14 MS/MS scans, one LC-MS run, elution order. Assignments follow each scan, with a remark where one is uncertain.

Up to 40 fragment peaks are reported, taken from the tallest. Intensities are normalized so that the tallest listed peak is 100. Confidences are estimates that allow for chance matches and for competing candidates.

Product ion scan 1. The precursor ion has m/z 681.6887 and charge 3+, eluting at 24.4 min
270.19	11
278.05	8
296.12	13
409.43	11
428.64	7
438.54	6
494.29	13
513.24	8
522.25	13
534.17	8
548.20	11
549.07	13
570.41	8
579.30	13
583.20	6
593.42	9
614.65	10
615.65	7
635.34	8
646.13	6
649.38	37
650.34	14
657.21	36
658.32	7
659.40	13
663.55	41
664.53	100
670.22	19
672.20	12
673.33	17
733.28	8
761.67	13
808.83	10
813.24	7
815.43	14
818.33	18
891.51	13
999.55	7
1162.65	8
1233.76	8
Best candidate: ASHLLGASHLLGASASGNHSR, probability 0.99
Modified residues: none
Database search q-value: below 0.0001
Precursor neutral mass: 2042.044 Da
Marked peaks:
  649.38 b(14)-H2O++
  657.21 y(6)+
  818.33 y(17)++
  815.43 y(8)+
  522.25 b(5)+
  579.30 b(6)+ or b(12)++
  549.07 b(18)+++
  761.67 y(16)++
  891.51 b(19)++
  494.29 b(10)++ or a(5)+
  296.12 b(3)+
  614.65 b(13)++
  513.24 y(4)+
  570.41 y(5)+ or b(12)-H2O++
  733.28 y(15)++
  278.05 b(3)-H2O+
  583.20 y(18)+++

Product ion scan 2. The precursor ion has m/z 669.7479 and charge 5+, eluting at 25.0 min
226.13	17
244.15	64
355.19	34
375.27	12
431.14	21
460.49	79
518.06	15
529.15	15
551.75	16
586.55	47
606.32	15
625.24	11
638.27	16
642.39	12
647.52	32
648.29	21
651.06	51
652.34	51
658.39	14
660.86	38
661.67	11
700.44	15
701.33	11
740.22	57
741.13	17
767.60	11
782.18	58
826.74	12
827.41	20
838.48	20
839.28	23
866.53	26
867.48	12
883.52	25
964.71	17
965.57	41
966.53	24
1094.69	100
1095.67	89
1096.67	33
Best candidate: QVHAQVSSHQRPNTVIYVEHDPVYTAGRR, probability 0.90
Modified residues: none
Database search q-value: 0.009
Precursor neutral mass: 3343.703 Da
Marked peaks:
  460.49 y(8)++
  782.18 y(13)++
  651.06 y(11)++
  586.55 y(10)++ or y(15)-H2O+++
  838.48 y(14)++
  964.71 b(17)-H2O++ or y(25)-H2O+++
  551.75 b(10)++
  518.06 y(9)++
  700.44 y(12)++

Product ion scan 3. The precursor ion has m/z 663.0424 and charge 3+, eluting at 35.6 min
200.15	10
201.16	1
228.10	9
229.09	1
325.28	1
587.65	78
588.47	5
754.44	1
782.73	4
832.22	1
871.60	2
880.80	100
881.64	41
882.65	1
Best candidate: NIPVGTTIHAVELRPGGGAK, probability 0.60
Precursor neutral mass: 1986.105 Da
Marked peaks:
  880.80 y(18)++
  587.65 y(18)+++
  200.15 a(2)+ or y(2)-H2O+
  228.10 b(2)+
  782.73 y(16)++
  325.28 b(3)+

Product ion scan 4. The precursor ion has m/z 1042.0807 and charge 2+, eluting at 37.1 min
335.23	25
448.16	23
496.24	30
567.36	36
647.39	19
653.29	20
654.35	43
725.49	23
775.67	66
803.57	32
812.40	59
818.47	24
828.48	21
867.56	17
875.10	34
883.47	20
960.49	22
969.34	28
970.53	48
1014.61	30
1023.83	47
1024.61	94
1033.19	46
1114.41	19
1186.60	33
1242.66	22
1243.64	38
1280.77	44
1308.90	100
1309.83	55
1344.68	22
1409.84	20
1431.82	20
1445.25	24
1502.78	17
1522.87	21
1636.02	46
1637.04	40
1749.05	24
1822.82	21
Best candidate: IFASDLKPHRDELIISTK, probability 0.99
Modified residues: none
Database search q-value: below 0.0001
Precursor neutral mass: 2082.147 Da
Marked peaks:
  1308.90 y(11)+
  775.67 y(13)++ or b(7)+
  1309.83 y(11)+ iso1
  1033.19 precursor-H2O++
  1636.02 b(14)+
  1280.77 b(11)+
  1637.04 b(14)+ iso1
  875.10 b(15)++
  803.57 y(7)+
  969.34 b(17)++
  335.23 y(3)+
  1749.05 b(15)+
  818.47 b(14)++
  1522.87 b(13)+
  1409.84 b(12)+
  647.39 b(6)+
  867.56 y(15)-H2O++

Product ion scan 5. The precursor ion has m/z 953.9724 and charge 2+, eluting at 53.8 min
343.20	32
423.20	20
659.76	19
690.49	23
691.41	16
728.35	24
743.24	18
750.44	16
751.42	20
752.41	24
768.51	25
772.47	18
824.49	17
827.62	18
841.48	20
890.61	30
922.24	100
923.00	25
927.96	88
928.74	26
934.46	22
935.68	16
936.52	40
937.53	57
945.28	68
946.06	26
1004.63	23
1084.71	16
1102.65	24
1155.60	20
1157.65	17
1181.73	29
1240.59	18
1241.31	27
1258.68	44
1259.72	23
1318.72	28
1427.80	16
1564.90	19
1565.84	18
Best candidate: FC(+57.02)DLIGVM(+15.99)QHFTVPAR, probability 0.90
Modified residues: carbamidomethylation on C2 and oxidation on M8
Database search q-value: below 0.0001
Precursor neutral mass: 1905.930 Da
Marked peaks:
  945.28 precursor-H2O++
  1258.68 y(11)+
  343.20 y(3)+
  1102.65 y(9)+
  690.49 y(6)+
  1259.72 y(11)+ iso1
  934.46 b(8)-H2O+
  423.20 b(3)+
  1564.90 b(13)+
  827.62 y(7)+
  743.24 y(13)++
  1240.59 y(11)-H2O+
  1565.84 b(13)+ iso1

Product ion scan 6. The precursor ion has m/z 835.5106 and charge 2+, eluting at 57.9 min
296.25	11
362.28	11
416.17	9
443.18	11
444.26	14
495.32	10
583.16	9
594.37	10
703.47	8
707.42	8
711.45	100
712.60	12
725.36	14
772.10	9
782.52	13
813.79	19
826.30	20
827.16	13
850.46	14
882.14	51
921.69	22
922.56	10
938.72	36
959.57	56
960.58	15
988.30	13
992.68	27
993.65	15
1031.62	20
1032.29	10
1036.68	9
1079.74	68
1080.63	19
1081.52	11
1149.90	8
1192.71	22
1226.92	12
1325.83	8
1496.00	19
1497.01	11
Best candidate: VTIFLSAARPGIVIGR, probability 0.90
Modified residues: none
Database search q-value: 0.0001
Precursor neutral mass: 1669.007 Da
Marked peaks:
  711.45 y(7)+
  1079.74 y(11)-NH3+
  959.57 b(9)+
  938.72 y(9)+
  992.68 y(10)-NH3+
  1192.71 y(12)-NH3+
  921.69 y(9)-NH3+
  826.30 precursor-H2O++
  1496.00 b(15)+
  1080.63 y(11)-NH3+ iso1
  960.58 b(9)+ iso1
  993.65 y(10)-NH3+ iso1
  444.26 y(4)+
  712.60 y(7)+ iso1
  1226.92 b(12)+
  1497.01 b(15)+ iso1
  443.18 b(4)-H2O+
  296.25 b(3)-H2O+
  922.56 y(9)-NH3+ iso1
  1325.83 b(13)+

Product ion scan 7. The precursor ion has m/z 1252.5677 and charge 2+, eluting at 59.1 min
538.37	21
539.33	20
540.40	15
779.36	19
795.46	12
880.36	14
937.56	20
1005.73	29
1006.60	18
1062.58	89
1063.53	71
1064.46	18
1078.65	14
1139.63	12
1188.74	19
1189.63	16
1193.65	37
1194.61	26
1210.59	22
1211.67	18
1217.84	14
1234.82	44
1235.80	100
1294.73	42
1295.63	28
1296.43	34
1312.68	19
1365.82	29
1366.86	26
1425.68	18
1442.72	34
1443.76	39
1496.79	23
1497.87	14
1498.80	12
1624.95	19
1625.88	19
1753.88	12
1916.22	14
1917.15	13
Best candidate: KW(+15.99)QEYEQMATMGPESFAIDAR, probability 0.90 or KWQEYEQM(+15.99)ATMGPESFAIDAR, probability 0.10
The doubt is over which residue is modified.
Modified residues: oxidation on W2
Precursor neutral mass: 2503.121 Da
Marked peaks under the best match:
  1062.58 y(10)+
  1063.53 y(10)+ iso1
  1294.73 y(12)+
  1193.65 y(11)+
  1442.72 b(11)+
  1005.73 y(9)+
  1365.82 y(13)+
  1295.63 y(12)+ iso1
  1194.61 y(11)+ iso1
  1366.86 y(13)+ iso1
  1496.79 y(14)+
  1210.59 b(9)+
  779.36 y(7)+
  1624.95 y(15)+
  1188.74 y(20)++
  1625.88 y(15)+ iso1
  1211.67 b(9)+ iso1
  1006.60 y(9)+ iso1
  1425.68 b(11)-NH3+
  1497.87 y(14)+ iso1
  1078.65 y(19)-H2O++
  880.36 b(6)+
  1139.63 b(8)+
  1753.88 y(16)+

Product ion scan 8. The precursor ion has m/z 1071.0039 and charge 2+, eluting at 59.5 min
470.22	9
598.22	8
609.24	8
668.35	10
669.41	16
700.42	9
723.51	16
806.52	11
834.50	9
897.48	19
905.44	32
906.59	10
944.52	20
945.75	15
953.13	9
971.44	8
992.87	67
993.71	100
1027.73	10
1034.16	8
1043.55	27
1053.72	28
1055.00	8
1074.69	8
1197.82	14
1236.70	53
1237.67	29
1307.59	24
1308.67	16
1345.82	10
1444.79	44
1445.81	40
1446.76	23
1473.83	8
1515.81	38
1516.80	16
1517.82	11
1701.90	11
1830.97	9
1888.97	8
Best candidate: GVPWWAHAYEFENELHR, probability 0.99
Modified residues: none
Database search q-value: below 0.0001
Precursor neutral mass: 2139.993 Da
Marked peaks:
  992.87 y(15)++
  1236.70 y(9)+
  1444.79 y(11)+
  1445.81 y(11)+ iso1
  1515.81 y(12)+
  905.44 b(8)+
  1237.67 y(9)+ iso1
  1307.59 y(10)+
  944.52 y(7)+
  669.41 a(6)+
  1516.80 y(12)+ iso1
  1308.67 y(10)+ iso1
  806.52 a(7)+
  1701.90 y(13)+
  668.35 y(5)+
  906.59 b(8)+ iso1
  834.50 b(7)+
  1473.83 b(12)+
  609.24 b(5)-NH3+
  598.22 a(5)+

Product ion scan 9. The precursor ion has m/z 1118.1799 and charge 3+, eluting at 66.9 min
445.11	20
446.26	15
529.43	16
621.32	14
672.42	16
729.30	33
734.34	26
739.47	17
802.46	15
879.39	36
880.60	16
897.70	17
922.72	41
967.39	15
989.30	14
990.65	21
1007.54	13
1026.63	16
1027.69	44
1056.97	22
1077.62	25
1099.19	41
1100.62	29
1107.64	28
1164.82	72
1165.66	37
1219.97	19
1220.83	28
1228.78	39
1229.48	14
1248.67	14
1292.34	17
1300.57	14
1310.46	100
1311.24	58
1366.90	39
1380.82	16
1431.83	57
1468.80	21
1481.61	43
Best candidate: GTSFVEIYQNC(+57.02)PIFNDGAFDGYKGPEAAER, probability 0.90
Modified residues: carbamidomethylation on C11
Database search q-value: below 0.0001
Precursor neutral mass: 3351.518 Da
Marked peaks:
  1310.46 y(23)++
  1164.82 y(21)++
  1027.69 y(19)++
  922.72 y(17)++
  1366.90 y(24)++
  1228.78 y(22)++
  879.39 b(8)-H2O+
  729.30 y(7)+
  1107.64 y(20)++
  734.34 b(7)+
  1077.62 y(10)+
  897.70 b(8)+
  672.42 y(6)+
  1380.82 b(25)-H2O++
  621.32 b(6)+
  1248.67 b(22)++
  1007.54 b(18)++ or b(9)-H2O+

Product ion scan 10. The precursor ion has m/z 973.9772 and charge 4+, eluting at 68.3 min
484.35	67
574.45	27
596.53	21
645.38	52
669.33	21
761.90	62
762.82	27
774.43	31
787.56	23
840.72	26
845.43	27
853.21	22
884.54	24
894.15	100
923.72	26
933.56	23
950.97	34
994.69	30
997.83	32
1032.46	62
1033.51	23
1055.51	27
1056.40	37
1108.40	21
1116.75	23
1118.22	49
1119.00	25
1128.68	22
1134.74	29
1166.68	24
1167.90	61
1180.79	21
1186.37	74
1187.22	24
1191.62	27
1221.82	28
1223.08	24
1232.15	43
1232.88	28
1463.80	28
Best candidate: AIQLHPLVC(+57.02)SAFNADFDGDQMAVHLPLSAEAQAEAR, probability 0.90
Modified residues: carbamidomethylation on C9
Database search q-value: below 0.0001
Precursor neutral mass: 3891.880 Da
Marked peaks:
  1186.37 y(22)++
  1032.46 b(9)+
  761.90 b(14)++
  645.38 y(6)+
  997.83 y(19)++
  774.43 y(7)+
  1221.82 y(23)++
  574.45 y(5)+
  845.43 y(8)+
  1055.51 y(20)++
  1033.51 b(9)+ iso1
  1128.68 y(21)++
  669.33 b(12)++

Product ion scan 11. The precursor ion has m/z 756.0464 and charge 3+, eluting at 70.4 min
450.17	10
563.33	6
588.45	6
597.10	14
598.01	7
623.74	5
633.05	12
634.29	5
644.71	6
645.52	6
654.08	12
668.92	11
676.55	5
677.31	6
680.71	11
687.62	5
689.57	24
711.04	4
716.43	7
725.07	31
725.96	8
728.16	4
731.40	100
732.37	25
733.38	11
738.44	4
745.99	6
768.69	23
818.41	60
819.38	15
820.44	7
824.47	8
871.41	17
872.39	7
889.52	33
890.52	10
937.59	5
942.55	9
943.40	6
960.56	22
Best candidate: DNSGAAIAHAITALAASPALC(+57.02)DR, probability 0.90
Modified residues: carbamidomethylation on C21
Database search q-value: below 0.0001
Precursor neutral mass: 2265.117 Da
Marked peaks:
  731.40 y(6)+
  818.41 y(7)+
  889.52 y(8)+
  725.07 b(16)++
  732.37 y(6)+ iso1
  689.57 b(15)++
  768.69 b(17)++
  960.56 y(9)+
  871.41 y(8)-H2O+
  654.08 b(14)++
  890.52 y(8)+ iso1
  450.17 y(3)+
  942.55 y(9)-H2O+
  943.40 y(9)-H2O+ iso1
  563.33 y(4)+

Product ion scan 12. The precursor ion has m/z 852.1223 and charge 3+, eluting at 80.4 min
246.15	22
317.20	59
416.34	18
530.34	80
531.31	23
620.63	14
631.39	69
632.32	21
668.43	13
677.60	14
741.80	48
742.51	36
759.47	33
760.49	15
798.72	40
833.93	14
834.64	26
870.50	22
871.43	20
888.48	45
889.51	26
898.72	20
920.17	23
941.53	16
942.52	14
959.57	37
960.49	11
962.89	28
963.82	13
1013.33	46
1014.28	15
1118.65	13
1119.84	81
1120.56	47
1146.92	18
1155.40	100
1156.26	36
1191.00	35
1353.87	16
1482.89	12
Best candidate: NLLTDEVRDALLELAEQTNVAAR, probability 0.99
Modified residues: none
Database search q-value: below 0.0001
Precursor neutral mass: 2553.345 Da
Marked peaks:
  1155.40 b(21)++
  1119.84 b(20)++
  530.34 y(5)+
  631.39 y(6)+
  317.20 y(3)+
  741.80 b(13)++
  1013.33 b(18)++
  888.48 y(8)+
  798.72 b(14)++
  959.57 y(9)+
  1191.00 b(22)++
  759.47 y(7)+
  962.89 b(17)++
  889.51 y(8)+ iso1
  531.31 y(5)+ iso1
  246.15 y(2)+
  870.50 y(8)-H2O+
  632.32 y(6)+ iso1
  898.72 b(16)++
  416.34 y(4)+
  941.53 b(8)+
  1353.87 b(12)+
  760.49 y(7)+ iso1
  833.93 b(15)++
  677.60 b(12)++
  620.63 b(11)++
  668.43 b(12)-H2O++ or b(6)-H2O+
  1482.89 b(13)+
  960.49 y(9)+ iso1

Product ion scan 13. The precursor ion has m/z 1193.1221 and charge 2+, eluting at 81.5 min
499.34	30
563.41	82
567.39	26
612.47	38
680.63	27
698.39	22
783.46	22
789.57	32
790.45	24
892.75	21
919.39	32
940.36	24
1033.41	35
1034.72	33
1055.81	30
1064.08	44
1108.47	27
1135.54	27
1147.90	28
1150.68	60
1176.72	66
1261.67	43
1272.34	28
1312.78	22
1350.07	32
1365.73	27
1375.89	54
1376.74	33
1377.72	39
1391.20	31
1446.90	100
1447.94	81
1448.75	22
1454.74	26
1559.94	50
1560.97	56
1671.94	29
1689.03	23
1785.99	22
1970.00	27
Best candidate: TSAPLDLQLANDLDELIM(+15.99)QLR, probability 0.90
Modified residues: oxidation on M18
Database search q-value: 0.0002
Precursor neutral mass: 2384.230 Da
Marked peaks:
  1446.90 y(12)+
  563.41 y(4)+
  1447.94 y(12)+ iso1
  1560.97 y(13)+ iso1
  1375.89 y(11)+
  1559.94 y(13)+
  1261.67 y(10)+
  1033.41 y(8)+
  1376.74 y(11)+ iso1
  789.57 y(6)+
  1970.00 b(18)+
  680.63 b(7)-H2O+
  567.39 b(6)-H2O+
  698.39 b(7)+

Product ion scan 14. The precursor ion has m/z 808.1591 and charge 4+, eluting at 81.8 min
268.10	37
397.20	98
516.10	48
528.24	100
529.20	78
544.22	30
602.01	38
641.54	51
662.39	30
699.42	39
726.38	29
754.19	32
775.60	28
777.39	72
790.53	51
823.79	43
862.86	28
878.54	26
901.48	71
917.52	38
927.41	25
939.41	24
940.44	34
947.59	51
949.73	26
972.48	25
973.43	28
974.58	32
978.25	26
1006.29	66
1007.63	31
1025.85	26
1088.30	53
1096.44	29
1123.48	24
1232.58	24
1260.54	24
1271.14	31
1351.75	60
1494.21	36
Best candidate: YTIADGVAQQVHDAADELLGNFPLYPGLEL, probability 0.60
Precursor neutral mass: 3228.607 Da
Marked peaks:
  528.24 y(5)+
  901.48 y(8)+
  1006.29 b(19)++
  1351.75 b(25)++
  940.44 b(18)-H2O++
  726.38 b(14)-H2O++
  949.73 b(18)++
  1025.85 b(20)-H2O++ or b(20)-NH3++

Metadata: Species of origin: Cutibacterium granulosum DSM 20700. Peptides were generated by digestion with trypsin. Peptides were fragmented with CID and the spectra were recorded on Orbitrap Fusion Lumos. Fragments were measured at unit resolution, so match them within 0.5 m/z.